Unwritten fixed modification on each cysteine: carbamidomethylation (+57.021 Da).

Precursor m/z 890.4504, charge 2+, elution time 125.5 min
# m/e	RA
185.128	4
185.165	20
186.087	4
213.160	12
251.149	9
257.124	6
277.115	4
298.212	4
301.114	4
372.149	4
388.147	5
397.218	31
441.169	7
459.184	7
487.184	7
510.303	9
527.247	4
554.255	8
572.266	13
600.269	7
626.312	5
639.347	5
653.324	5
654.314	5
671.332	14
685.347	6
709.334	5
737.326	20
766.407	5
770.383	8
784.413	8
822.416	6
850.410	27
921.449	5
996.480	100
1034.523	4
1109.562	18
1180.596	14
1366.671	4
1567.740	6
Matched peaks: 397.218: y3; 510.303: y4; 639.347: y5; 770.383: y6; 996.480: y8; 1109.562: y9; 1180.596: y10; 1567.740: y14; 213.160: b2; 671.332: b7; 784.413: b8; 653.324: b7-H2O; 654.314: b7-NH3; 766.407: b8-H2O; 185.165: a2; 185.128: int(AL); 186.087: int(GQ); 251.149: int(IH); 257.124: int(GQA); 301.114: int(DGQ); 372.149: int(DGQA); 388.147: int(SDGQ); 487.184: int(PEME); 600.269: int(PEMEI); 737.326: int(PEMEIH)
Match: LVSDGQALPEMEIHLQ - very strong, 99%
PTMs: none
Theoretical neutral mass: 1778.8873 Da
Error: -0.6 ppm
Intensity explained: 75%
Organism: Homo sapiens
Order taken from the database: L1-V2, S3-Q6, P9-E10, H14-Q16

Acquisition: The analysed material came from Homo sapiens. Recorded for this sample: strain: K562; treatment: none (nuclear proteome); extract: nuclear extract, FASP digest; method: label-free, SAX fractionation; fraction: SAX pH 4. How were the ions fragmented? By HCD.